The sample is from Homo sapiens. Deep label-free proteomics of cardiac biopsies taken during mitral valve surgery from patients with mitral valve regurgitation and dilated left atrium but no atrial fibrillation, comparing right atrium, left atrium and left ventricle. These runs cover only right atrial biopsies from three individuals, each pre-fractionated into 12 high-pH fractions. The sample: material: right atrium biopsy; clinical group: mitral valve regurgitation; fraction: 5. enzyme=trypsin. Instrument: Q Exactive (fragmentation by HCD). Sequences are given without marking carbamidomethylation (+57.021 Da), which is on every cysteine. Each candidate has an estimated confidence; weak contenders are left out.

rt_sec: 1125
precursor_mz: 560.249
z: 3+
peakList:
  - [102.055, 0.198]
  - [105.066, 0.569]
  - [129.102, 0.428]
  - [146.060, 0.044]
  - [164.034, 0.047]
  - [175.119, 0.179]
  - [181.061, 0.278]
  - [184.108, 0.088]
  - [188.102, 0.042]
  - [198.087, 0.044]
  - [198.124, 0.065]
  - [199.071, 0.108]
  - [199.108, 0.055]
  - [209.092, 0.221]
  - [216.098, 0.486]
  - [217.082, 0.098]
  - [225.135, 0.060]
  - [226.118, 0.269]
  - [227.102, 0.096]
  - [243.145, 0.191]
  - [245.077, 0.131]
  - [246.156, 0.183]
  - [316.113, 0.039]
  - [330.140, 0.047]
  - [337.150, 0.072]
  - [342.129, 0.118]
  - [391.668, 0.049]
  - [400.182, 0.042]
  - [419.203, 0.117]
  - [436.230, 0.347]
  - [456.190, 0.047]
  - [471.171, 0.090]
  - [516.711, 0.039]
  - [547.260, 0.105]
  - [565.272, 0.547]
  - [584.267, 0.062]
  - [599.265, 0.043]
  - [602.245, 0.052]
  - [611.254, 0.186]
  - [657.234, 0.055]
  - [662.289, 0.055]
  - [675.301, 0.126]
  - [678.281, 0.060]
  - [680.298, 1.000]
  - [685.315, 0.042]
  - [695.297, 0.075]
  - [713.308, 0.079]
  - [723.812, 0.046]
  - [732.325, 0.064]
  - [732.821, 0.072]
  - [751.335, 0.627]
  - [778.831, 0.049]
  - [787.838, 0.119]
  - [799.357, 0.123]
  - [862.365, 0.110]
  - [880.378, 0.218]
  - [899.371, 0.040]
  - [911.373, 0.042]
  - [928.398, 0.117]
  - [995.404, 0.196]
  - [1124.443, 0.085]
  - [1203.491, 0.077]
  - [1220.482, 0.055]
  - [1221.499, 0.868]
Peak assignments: y1 +R = 175.119; y2 +A = 246.156; y3 +W[Trp->Kynurenin] = 436.230; y4 +E = 565.272; y5 +D = 680.298; y6 +A = 751.335; y7 +E = 880.378; y8 +D = 995.404; y9 +E = 1124.443; y10 +P = 1221.499; y10^2 = 611.254; y11^2 +K = 675.301; y12^2 +N = 732.325; b2 +SQ = 216.098; b3 +N = 330.140; b7 = 799.357; b7^2 = 400.182; b8 +E = 928.398; y3-NH3 = 419.203; y4-H2O = 547.260; y5-H2O = 662.289; y7-H2O = 862.365; y10-H2O = 1203.491; y10-H2O^2 = 602.245; y12-NH3^2 = 723.812; y13-NH3^2 = 787.838; b2-H2O = 198.087; b2-NH3 = 199.071; b7-NH3^2 = 391.668; b8-NH3 = 911.373; b8-NH3^2 = 456.190; a2 = 188.102; int(PE-CO) = 199.108; int(PE-H2O) = 209.092; int(ED-CO) = 217.082; int(PE) = 227.102; int(NK) = 243.145; int(ED) = 245.077; int(DEA) = 316.113; int(PED) = 342.129; int(PEDE) = 471.171; int(PEDEAD) = 657.234; imm. E = 102.055; y12^2 isotope = 732.821
Peptide candidates:
1. SQNKPEDEADEW[Trp->Kynurenin]AR (90%)
Mods: oxidation to kynurenine on W12; Elemental formula: C68H103N21O29; Bond coverage: 12 of 13; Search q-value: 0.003; Species: Homo sapiens; Observed mass: 1677.725 Da; Order taken from the database: S1-Q2